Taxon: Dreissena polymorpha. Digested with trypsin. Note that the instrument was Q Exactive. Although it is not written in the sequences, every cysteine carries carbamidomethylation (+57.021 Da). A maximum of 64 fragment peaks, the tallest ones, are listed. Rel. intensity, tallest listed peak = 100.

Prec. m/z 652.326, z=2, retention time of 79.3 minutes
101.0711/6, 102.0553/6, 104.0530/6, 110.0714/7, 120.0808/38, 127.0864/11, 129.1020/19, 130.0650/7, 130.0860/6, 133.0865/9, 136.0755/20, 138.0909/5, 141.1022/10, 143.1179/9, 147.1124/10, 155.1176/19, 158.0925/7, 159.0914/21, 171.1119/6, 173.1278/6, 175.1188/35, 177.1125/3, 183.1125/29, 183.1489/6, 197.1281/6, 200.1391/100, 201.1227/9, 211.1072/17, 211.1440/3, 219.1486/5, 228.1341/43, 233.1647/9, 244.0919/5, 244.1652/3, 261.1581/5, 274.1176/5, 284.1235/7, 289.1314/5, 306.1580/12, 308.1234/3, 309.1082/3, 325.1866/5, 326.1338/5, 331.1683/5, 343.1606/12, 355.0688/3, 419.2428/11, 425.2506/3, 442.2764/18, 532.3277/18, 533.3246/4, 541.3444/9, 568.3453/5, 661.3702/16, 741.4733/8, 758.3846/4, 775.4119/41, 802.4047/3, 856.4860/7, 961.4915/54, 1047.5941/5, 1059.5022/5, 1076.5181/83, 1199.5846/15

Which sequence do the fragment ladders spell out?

The precursor ion at m/z 652.326 carries charge 2+, so its neutral mass is 1302.637 Da.

For the y series, read from the C-terminus and start from water plus a proton (19.018):
y1 175.1188: +156.1010 = R
y2 306.1580: +131.0392 = M
y3 419.2428: +113.0848 = L/I
y4 532.3277: +113.0849 = L/I
y5 661.3702: +129.0425 = E
y6 775.4119: +114.0417 = N
y7 961.4915: +186.0796 = W
y8 1076.5181: +115.0266 = D
Delta mass, final y ion to intact peptide (MH+): 227.13 = a gap (could be A + R, or L/I + N, or Q + V, in either order)

With a proton (1.007) as the starting point, the b ladder from the N-terminus reads:
b2 228.1341: +227.1268 = a gap (could be A + R, or L/I + N, or Q + V, in either order)
b3 343.1606: +115.0265 = D

The steps fix <gap 227.1268>DWNELLMR, where a mass stands for residues that they leave open. I and L are not distinguished.

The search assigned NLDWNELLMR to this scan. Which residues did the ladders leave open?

227.1268: NL, 227.127 by calculation
The peptide's calculated mass is 1302.639 Da.

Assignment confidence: high
Matched peaks: 102.0553 = Imm-E, 104.0530 = Imm-M, 158.0925 = y1-NH3, 159.0914 = Imm-W, 175.1188 = y1, 200.1391 = a2, 211.1072 = b2-NH3, 228.1341 = b2, 244.0919 = internal-NE, 289.1314 = y2-NH3, 306.1580 = y2, 326.1338 = b3-NH3, 343.1606 = b3, 419.2428 = y3, 532.3277 = y4, 661.3702 = y5, 758.3846 = y6-NH3, 775.4119 = y6, 961.4915 = y7, 1076.5181 = y8